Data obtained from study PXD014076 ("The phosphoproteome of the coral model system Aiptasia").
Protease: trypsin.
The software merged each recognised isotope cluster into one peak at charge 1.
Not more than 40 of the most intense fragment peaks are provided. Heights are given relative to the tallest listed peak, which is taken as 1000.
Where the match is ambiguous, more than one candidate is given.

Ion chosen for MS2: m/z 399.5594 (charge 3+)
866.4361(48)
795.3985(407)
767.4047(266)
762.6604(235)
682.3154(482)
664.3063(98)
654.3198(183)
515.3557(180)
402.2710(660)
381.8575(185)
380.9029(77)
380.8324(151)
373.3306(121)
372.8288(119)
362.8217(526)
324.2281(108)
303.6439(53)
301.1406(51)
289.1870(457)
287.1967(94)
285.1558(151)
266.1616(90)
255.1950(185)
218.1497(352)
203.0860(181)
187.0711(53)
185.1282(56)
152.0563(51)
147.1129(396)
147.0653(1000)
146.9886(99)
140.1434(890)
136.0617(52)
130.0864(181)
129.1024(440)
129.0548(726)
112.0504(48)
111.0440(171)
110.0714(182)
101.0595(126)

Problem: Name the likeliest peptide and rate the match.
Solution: HKETGEILAAK
Confidence: almost certain
Also possible: n/a

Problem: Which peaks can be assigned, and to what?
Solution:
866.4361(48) [?]
795.3985(407) [b7]
767.4047(266) [a7]
762.6604(235) [?]
682.3154(482) [b6]
664.3063(98) [b6-H2O]
654.3198(183) [a6]
515.3557(180) [y5]
402.2710(660) [y4]
381.8575(185) [?]
380.9029(77) [?]
380.8324(151) [?]
373.3306(121) [?]
372.8288(119) [?]
362.8217(526) [?]
324.2281(108) [?]
303.6439(53) [?]
301.1406(51) [?]
289.1870(457) [y3]
287.1967(94) [?]
285.1558(151) [?]
266.1616(90) [b2]
255.1950(185) [?]
218.1497(352) [y2]
203.0860(181) [?]
187.0711(53) [?]
185.1282(56) [?]
152.0563(51) [?]
147.1129(396) [y1]
147.0653(1000) [?]
146.9886(99) [?]
140.1434(890) [?]
136.0617(52) [?]
130.0864(181) [y1-NH3]
129.1024(440) [y1-H2O]
129.0548(726) [?]
112.0504(48) [?]
111.0440(171) [?]
110.0714(182) [immonium H]
101.0595(126) [?]

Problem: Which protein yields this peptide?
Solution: non-specific serine/threonine protein kinase (A0A913YCT5), residues 16543 to 16553.

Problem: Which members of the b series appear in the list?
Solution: b2, b6 and b7.

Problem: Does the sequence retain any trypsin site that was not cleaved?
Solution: 1 left uncut: after K2.